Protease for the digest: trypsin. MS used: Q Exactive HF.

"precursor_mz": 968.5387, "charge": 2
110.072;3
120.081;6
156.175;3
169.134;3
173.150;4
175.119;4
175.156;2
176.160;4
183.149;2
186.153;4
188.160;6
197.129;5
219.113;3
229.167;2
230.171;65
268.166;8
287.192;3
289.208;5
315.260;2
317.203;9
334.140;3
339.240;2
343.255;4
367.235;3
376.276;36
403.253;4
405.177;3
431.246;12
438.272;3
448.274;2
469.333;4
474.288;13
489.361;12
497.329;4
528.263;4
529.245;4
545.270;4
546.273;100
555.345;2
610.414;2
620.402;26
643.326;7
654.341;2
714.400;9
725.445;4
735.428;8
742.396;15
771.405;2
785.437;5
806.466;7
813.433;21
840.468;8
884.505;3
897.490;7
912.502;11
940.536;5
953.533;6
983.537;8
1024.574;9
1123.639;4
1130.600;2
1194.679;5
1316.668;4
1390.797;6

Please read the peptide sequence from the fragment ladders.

The neutral mass calculated from the precursor m/z 968.5387 and charge 2+ is 1935.063 Da.

Reading the y ions from the C-terminus, with water plus a proton (19.018) as the start:
y1 376.276: +357.258 = K(+229.16)
y2 489.361: +113.085 = L/I
y3 620.402: +131.041 = M
y4 735.428: +115.026 = D
y5 806.466: +71.038 = A
y6 953.533: +147.067 = F
y7 1024.574: +71.041 = A
y8 1123.639: +99.065 = V
y9 1194.679: +71.040 = A
y11 1390.797: +196.118 = possibly P + V (order not shown)
Mass difference, last y ion to MH+: 545.27 = residues left unassigned

Here is the b series, read from the N-terminus and starting from a proton (1.007):
b1 317.203: +316.196 = S with the terminal +229.16
b2 431.246: +114.043 = N
b3 546.273: +115.027 = D
b4 643.326: +97.053 = P
b5 742.396: +99.070 = V
b6 813.433: +71.037 = A
b7 912.502: +99.069 = V
b8 983.537: +71.035 = A
b9 1130.600: +147.063 = F
b? 1316.668: +186.068 = possibly W, or A + D, or E + G (order not shown)
Interval from the last b ion to the full peptide (MH+ less H2O): 601.39 = residues left unassigned

The matching sequence is [TMT6plex]-SNDPVAVAFADMLK[TMT6plex], which has a calculated mass of 1935.054 Da. The ladders do not distinguish L from I.

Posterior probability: 99%
Interpreted peaks: 120.081 is Imm-F, 169.134 is int(PV-CO), 197.129 is int(PV), 219.113 is int(AF), 230.171 is intact tag, 268.166 is int(PVA), 289.208 is a1+, 317.203 is b1+, 334.140 is int(FAD), 367.235 is int(PVAV), 376.276 is y1+, 403.253 is a2+, 405.177 is int(AFAD), 431.246 is b2+, 438.272 is int(PVAVA), 489.361 is y2+, 528.263 is b3-H2O+, 529.245 is b3-NH3+, 546.273 is b3+, 620.402 is y3+, 643.326 is b4+, 714.400 is a5+, 735.428 is y4+, 742.396 is b5+, 785.437 is a6+, 806.466 is y5+, 813.433 is b6+, 884.505 is a7+, 912.502 is b7+, 953.533 is y6+, 983.537 is b8+, 1024.574 is y7+, 1123.639 is y8+, 1130.600 is b9+, 1194.679 is y9+, 1316.668 is b11+, 1390.797 is y11+